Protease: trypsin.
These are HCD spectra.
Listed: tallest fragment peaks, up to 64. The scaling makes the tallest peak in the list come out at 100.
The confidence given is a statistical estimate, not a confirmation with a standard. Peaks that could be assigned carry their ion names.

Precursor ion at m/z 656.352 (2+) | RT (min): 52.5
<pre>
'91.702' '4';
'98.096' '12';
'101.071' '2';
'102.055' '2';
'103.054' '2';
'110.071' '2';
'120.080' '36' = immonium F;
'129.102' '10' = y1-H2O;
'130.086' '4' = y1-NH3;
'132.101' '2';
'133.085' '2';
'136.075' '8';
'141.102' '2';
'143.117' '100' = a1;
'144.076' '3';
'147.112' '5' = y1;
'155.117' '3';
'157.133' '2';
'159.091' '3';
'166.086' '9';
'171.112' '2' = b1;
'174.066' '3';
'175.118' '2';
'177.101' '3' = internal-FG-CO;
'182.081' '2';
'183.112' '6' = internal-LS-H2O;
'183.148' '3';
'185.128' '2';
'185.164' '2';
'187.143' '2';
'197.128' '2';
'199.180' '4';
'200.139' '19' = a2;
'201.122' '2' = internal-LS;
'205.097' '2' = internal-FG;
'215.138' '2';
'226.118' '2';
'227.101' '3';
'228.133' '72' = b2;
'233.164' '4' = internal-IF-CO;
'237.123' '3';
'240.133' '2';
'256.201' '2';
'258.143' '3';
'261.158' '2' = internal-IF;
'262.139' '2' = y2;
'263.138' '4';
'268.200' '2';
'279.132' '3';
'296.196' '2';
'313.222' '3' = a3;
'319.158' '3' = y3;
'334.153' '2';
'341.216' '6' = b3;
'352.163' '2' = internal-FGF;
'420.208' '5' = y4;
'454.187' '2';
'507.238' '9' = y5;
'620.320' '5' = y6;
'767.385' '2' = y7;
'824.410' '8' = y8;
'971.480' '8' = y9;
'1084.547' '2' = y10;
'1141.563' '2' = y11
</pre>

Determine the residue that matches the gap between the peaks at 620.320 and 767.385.
A residue mass of 147.068, that of phenylalanine (F), matches the observed gap of 147.065.

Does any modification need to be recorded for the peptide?
Yes, the following: carbamidomethylation on the N-terminus.

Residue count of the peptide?
The peptide is 12 residues long.

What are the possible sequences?
(+57.02)-LGIFGFLSTGDK (fairly high)

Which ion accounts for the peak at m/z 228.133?
m/z 228.133, ion b2, the first 2 residues (LG), charge 1+.

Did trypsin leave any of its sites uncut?
Zero missed sites.

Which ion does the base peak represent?
Ion a1 is the peak at m/z 143.117: the first residue (L), charge 1+, minus CO.